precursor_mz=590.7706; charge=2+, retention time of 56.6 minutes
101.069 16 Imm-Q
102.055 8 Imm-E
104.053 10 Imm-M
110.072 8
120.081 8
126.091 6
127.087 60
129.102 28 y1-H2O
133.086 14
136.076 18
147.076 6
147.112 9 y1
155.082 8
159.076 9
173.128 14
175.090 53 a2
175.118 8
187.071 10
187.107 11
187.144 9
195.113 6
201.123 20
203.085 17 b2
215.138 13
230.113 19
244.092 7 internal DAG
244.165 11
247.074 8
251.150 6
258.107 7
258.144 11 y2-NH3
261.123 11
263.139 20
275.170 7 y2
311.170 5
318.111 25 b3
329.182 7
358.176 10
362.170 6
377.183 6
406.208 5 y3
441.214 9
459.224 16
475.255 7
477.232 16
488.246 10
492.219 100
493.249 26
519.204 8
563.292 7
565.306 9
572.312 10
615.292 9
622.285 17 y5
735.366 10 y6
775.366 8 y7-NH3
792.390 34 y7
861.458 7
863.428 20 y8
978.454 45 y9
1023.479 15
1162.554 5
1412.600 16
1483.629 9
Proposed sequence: AMDAGLESMQK 99%
Elemental formula: C47H81N13O18S2
Calculated mass: 1179.5264 Da
Share of listed intensity explained: 35%
Bond coverage: 8 of 10
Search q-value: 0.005
Protein: Triokinase/FMN cyclase (Tkfc, Q8VC30)
Location: 474-484
Taxon: Mus musculus

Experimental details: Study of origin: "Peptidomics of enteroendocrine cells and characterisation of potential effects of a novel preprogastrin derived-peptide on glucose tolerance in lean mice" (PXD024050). Sample from Mus musculus. These are peptides measured without any protease digest. These spectra were measured on Q Exactive.